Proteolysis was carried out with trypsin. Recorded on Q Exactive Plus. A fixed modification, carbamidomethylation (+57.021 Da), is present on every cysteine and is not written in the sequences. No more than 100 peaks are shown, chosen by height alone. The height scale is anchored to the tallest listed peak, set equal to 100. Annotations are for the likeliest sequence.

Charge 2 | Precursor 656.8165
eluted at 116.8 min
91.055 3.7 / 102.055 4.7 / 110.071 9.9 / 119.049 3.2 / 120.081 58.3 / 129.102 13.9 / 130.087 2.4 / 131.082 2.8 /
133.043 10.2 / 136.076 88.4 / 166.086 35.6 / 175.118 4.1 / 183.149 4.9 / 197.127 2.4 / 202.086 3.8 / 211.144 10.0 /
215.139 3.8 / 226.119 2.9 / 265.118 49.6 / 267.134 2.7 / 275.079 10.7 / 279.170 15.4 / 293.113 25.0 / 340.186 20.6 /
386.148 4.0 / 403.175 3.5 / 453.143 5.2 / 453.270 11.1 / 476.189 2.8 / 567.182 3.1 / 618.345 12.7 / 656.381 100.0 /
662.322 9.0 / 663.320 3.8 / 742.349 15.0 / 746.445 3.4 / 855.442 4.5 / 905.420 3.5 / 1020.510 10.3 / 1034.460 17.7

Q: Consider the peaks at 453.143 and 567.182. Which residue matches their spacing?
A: Observed 114.039, residue mass 114.043, matched to asparagine (N).

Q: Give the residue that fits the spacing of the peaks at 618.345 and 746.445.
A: The match is lysine (K): gap 128.100, residue mass 128.095.

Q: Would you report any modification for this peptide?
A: Nope.

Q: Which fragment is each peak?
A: 166.086 = y1 +F, 279.170 = y2 +L, 618.345 = y5 +PLE, 746.445 = y6 +K, 1020.510 = y8 +CN, 293.113 = b2 +YE, 453.143 = b3 +C, 567.182 = b4 +N, 905.420 = b7 +KPL, 1034.460 = b8 +E, 265.118 = a2, 183.149 = int(PL-CO), 211.144 = int(PL), 275.079 = int(CN), 340.186 = int(PLE), 403.175 = int(CNK), 453.270 = int(PLEL), 102.055 = immonium E, 120.081 = immonium F, 133.043 = immonium C(cam), 136.076 = immonium Y

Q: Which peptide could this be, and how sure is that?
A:
#1 YECNKPLELF - 99%

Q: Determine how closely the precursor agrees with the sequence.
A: Computed m/z 656.8157, giving +1.2 ppm error.

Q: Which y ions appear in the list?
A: y1, y2, y5, y6 and y8.

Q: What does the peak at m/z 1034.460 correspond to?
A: Ion: b8. m/z: 1034.460. Corresponds to the first 8 residues (YECNKPLE), charge 1+.

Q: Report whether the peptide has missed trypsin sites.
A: No site was missed.